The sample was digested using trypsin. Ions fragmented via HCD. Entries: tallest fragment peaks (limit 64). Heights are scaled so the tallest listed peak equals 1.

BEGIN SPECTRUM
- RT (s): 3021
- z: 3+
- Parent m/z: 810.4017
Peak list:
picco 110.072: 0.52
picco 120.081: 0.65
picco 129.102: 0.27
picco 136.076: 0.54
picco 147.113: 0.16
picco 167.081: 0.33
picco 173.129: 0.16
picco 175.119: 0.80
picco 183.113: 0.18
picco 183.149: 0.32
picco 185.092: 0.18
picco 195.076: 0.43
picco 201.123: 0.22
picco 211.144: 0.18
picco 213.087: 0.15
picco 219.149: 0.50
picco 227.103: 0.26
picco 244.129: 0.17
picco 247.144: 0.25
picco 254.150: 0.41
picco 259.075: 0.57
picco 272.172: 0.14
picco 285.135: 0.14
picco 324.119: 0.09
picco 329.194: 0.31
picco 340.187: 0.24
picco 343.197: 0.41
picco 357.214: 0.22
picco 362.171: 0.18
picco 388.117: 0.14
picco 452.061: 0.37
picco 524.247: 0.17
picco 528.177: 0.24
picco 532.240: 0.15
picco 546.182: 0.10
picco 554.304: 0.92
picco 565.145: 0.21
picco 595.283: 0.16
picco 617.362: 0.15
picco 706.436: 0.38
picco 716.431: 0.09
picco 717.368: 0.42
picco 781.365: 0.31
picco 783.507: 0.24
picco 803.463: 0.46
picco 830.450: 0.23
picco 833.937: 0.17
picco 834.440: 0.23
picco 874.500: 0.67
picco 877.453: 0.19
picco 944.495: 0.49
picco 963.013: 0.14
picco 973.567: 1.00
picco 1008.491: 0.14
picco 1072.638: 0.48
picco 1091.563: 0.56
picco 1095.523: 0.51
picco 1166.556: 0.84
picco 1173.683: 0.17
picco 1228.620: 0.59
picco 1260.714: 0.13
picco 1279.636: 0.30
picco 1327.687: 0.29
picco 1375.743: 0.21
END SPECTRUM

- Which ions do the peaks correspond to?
  110.072 [imm(H)] | 120.081 [imm(F)] | 136.076 [imm(Y)] | 175.119 [y1] | 259.075 [b2-NH3] | 329.194 [y3] | 340.187 [internal PEI] | 388.117 [b3-NH3] | 546.182 [b5-NH3] | 554.304 [y5] | 717.368 [y6] | 830.450 [y7] | 833.937 [y14(2+)] | 834.440 [y14(2+) isotope] | 877.453 [y15(2+)] | 944.495 [y8] | 1091.563 [y9] | 1228.620 [y10] | 1327.687 [y11]

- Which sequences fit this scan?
  QM[+15.9949]ETGLSPEIVHFNLYPQPGR
Estimated confidence: confident

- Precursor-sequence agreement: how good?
  Taking 810.4021 as the calculated m/z, the error equals -0.5 ppm.

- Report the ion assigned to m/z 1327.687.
  m/z 1327.687: y11, the last 11 residues (VHFNLYPQPGR), charge 1+.

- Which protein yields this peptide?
  Endoplasmic reticulum mannosyl-oligosaccharide 1,2-alpha-mannosidase (MAN1B1, Q9UKM7, Homo sapiens), residues 562 to 582.